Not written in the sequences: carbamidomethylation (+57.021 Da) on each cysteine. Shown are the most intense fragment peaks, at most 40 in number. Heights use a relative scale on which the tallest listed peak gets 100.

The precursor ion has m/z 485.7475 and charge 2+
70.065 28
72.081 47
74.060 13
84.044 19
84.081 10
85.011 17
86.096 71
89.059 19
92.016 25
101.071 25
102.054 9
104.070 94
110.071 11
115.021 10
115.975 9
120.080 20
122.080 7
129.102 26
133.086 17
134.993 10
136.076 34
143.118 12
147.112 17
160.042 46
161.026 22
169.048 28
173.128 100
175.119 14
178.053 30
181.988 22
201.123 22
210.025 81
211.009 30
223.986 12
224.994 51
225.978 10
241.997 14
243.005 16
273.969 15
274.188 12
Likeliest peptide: TVAFEEFK (likely)
Neutral mass: 969.480 Da
Fragment annotation:
ion	m/z
immonium V	72.08
a1	74.06
immonium E-H2O	84.04
immonium K-NH3	84.08
immonium E	102.05
immonium F	120.08
y1-H2O	129.10
y1	147.11
a2	173.13
b2	201.12

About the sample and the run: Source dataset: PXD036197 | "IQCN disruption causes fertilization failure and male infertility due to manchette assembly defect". The sample was obtained from Mus musculus. Sample conditions: strain: C57BL/6J; material: testis; time: 8 weeks of age; extract: calmodulin immunoprecipitation eluate. Protein digestion was performed with trypsin. Instrument | Q Exactive HF. Fragment peaks have been charge-reduced to 1+ wherever their charge could be determined.